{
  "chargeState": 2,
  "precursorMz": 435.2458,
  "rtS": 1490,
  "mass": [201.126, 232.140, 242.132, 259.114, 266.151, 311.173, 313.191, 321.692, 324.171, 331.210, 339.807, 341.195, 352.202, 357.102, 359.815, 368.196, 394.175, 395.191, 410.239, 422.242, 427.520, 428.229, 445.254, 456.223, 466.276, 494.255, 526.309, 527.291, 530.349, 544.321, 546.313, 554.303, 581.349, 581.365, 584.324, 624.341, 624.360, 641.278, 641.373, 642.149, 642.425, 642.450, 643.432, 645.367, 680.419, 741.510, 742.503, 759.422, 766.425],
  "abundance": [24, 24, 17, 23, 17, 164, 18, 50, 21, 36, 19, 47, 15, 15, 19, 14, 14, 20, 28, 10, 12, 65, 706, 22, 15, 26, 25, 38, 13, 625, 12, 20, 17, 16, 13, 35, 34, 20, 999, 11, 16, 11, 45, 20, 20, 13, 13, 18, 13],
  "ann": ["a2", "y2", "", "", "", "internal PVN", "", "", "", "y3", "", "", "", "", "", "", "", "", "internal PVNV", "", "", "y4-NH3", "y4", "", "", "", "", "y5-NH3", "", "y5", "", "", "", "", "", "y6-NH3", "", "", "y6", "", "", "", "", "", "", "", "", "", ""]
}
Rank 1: DLPVNVGR
Estimated probability: 0.99
PTMs: none
Calculated monoisotopic mass: 868.4767 Da
Precursor mass error: +0.4 ppm
Explained intensity: 79%
Bond coverage: 5 of 7
Source protein: ABC transporter, periplasmic substrate-binding protein, hypothetical (BruAb1_0010, Q57G01)
Organism: Brucella abortus
Measured neutral mass: 868.477 Da
Order not shown by the fragments: D1-L2, G7-R8

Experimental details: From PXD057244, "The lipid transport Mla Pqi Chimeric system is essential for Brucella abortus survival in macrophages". Sample species: Brucella abortus. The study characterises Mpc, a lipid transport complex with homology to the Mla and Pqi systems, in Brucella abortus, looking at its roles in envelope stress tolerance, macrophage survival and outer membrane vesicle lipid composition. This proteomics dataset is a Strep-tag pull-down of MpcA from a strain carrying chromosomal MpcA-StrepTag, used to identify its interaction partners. Sample conditions: material: cell lysate; extract: Strep-tag affinity pull-down of MpcA (MagStrep XT beads). Proteolysis was carried out with trypsin. Source instrument: timsTOF Pro.